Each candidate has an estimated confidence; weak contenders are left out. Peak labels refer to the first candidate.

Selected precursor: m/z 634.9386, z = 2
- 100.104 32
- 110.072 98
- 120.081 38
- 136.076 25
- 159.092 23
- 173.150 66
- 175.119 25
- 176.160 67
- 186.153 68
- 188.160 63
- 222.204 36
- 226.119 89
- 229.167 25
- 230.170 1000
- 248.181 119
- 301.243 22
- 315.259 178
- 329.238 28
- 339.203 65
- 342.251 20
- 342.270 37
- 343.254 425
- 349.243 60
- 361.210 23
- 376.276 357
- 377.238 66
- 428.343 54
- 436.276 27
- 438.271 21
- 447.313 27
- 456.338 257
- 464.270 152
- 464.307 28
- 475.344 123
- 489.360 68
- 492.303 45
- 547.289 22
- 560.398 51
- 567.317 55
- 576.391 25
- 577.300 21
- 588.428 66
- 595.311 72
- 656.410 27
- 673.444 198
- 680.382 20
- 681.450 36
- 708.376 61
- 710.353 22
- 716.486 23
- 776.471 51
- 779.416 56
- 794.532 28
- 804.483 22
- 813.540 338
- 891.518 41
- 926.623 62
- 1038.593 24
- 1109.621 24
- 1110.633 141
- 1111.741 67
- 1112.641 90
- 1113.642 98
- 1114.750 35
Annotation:
ion	m/z
y1 +K[TMT6plex]	376.276
y2 +V	475.344
y3 +I	588.428
y4 +Q	716.486
y5 +P	813.540
y6 +I	926.623
b1 +[TMT6plex]-I	343.254
b2 +I	456.338
b4 +PQ	681.450
b5 +I	794.532
a1	315.259
a2	428.343
internal IPQ	339.203
internal PQIV	438.271
cleaved tag	230.170
ID: [TMT6plex]-IIPQIVK[TMT6plex]
Confidence: confident
Could also be: none
Mods: a TMT 6/10/11-plex tag on the N-terminus and a TMT 6/10/11-plex tag on K7
Elemental formula: C55[13C]8H111N11[15N]2O13
Error: -0.5 ppm
Intensity explained: 54%
Bond coverage: 6 of 6
From protein: L-lactate dehydrogenase B chain (Ldhb, P16125)
Position in protein: 121-127
Residues whose order the peaks leave open: none

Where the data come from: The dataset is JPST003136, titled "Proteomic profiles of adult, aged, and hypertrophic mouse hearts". This one is from Mus musculus. Experimental condition: strain: C57BL/6J; material: heart left ventricle. The digest was prepared with trypsin. The mass spectrometer used was Q Exactive, with HCD as the fragmentation method.